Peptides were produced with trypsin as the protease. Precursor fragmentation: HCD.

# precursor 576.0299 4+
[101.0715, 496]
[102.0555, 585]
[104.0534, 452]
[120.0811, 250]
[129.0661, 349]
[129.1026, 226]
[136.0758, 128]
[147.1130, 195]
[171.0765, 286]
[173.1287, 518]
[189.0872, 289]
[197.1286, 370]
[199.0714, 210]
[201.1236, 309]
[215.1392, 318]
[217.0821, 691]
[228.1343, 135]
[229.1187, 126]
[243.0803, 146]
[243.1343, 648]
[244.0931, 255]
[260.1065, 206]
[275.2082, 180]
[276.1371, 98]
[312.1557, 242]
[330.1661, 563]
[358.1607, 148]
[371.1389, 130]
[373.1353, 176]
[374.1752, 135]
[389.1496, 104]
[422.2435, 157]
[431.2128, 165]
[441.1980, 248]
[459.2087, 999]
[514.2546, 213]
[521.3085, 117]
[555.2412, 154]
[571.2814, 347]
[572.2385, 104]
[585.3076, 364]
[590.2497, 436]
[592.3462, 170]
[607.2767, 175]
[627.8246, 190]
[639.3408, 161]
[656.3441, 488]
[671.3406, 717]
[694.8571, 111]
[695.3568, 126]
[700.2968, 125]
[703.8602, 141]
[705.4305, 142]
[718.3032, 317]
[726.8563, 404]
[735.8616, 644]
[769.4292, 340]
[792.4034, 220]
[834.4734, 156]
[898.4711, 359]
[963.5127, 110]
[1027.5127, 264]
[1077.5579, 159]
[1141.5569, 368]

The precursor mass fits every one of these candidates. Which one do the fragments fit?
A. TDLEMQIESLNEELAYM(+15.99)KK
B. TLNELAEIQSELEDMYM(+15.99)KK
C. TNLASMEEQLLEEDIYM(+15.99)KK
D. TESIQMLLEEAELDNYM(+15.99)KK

It's A: TDLEMQIESLNEELAYM(+15.99)KK. Ion matches (b and y): 19 for A, 5 for B, 4 for C and 5 for D.

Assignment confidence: secure
Marked peaks:
- 459.2087: b4
- 671.3406: y11²⁺
- 217.0821: b2
- 243.1343: int LE
- 735.8616: y12²⁺
- 102.0555: imm(E)
- 330.1661: b3
- 173.1287: int SL-CO
- 101.0715: imm(Q)
- 656.3441: y5
- 104.0534: imm(M)
- 590.2497: b5
- 726.8563: y12-H2O²⁺
- 1141.5569: y9
- 585.3076: y4
- 898.4711: y7
- 571.2814: y9²⁺
- 769.4292: y6
- 215.1392: int LE-CO
- 718.3032: b6
- 201.1236: int SL
- 189.0872: a2
- 1027.5127: y8
- 244.0931: int NE
- 441.1980: b4-H2O
- 312.1557: b3-H2O
- 129.1026: y1-H2O
- 792.4034: y13²⁺
- 199.0714: b2-H2O
- 260.1065: int MQ
- 147.1130: y1
- 627.8246: y10²⁺
- 275.2082: y2
- 373.1353: int NEE
- 592.3462: y5-CH4SO
- 431.2128: a4
- 639.3408: y11-CH4SO²⁺
- 1077.5579: y9-CH4SO
- 422.2435: y3
- 834.4734: y7-CH4SO
- 358.1607: int DLE
- 705.4305: y6-CH4SO
- 703.8602: y12-CH4SO²⁺
- 228.1343: int LN
- 374.1752: int LEM
- 371.1389: int EMQ-H2O
- 136.0758: imm(Y)
- 229.1187: int DL
- 700.2968: b6-H2O
- 521.3085: y4-CH4SO
- 963.5127: y8-CH4SO
- 572.2385: b5-H2O
- 389.1496: int EMQ
- 276.1371: int M(+15.99)K